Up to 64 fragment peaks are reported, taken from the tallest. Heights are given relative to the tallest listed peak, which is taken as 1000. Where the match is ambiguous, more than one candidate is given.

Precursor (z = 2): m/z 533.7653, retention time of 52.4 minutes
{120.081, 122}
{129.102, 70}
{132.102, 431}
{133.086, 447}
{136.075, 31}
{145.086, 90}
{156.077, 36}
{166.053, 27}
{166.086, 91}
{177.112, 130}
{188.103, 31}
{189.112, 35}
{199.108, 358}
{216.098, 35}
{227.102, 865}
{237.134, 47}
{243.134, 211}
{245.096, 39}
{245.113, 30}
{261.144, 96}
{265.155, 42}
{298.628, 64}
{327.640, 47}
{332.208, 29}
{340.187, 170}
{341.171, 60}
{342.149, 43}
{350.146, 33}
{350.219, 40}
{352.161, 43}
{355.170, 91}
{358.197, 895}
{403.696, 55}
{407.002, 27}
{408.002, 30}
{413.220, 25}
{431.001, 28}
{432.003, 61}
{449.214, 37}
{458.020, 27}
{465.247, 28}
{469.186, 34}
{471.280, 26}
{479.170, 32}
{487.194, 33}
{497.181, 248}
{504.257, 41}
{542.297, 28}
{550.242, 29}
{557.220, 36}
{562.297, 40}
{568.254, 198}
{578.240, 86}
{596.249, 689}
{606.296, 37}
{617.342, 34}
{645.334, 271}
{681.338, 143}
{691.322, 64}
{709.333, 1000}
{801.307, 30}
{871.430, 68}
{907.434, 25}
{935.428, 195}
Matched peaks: y1+ = 132.102; int PE-CO = 199.108; int PE = 227.102; int HV = 237.134; y2-H2O+ = 243.134; b2+ = 245.096; y2+ = 261.144; b5++ = 298.628; y3-H2O+ = 340.187; int PDH = 350.146; int HVI = 350.219; int DHV = 352.161; b6++ = 355.170; y3+ = 358.197; b7++ = 403.696; int PDHV = 449.214; int DHVI = 465.247; a4+ = 469.186; y4+ = 471.280; b4-H2O+ = 479.170; b4+ = 497.181; int PDHVI = 562.297; a5+ = 568.254; b5-H2O+ = 578.240; b5+ = 596.249; b6-CH4SO+ = 645.334; a6+ = 681.338; b6-H2O+ = 691.322; b6+ = 709.333; b8-CH4SO+ = 871.430; a8+ = 907.434; b8+ = 935.428
Candidate: M[Oxidation]PDHVIPEI - 99%
Mods: oxidation on M1
Elemental formula: C47H75N11O15S
Precursor error: -0.4 ppm
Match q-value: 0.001
Protein match: Probable ATP-dependent RNA helicase DHX40 (DHX40, Q8IX18)
Residues: 418-426
Species: Homo sapiens
Measured neutral mass: 1065.516 Da
Stretches of unproven order: M1-P2, D3-H4

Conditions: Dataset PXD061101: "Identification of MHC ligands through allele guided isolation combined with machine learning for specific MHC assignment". Organism of origin: Homo sapiens. Sample conditions: strain: LP-1; material: cell line MHC class I immunopeptides; extract: 35% acetonitrile C18 elution. No protease was used to prepare these peptides. The measurements used Q Exactive as the mass spectrometer and HCD for fragmentation.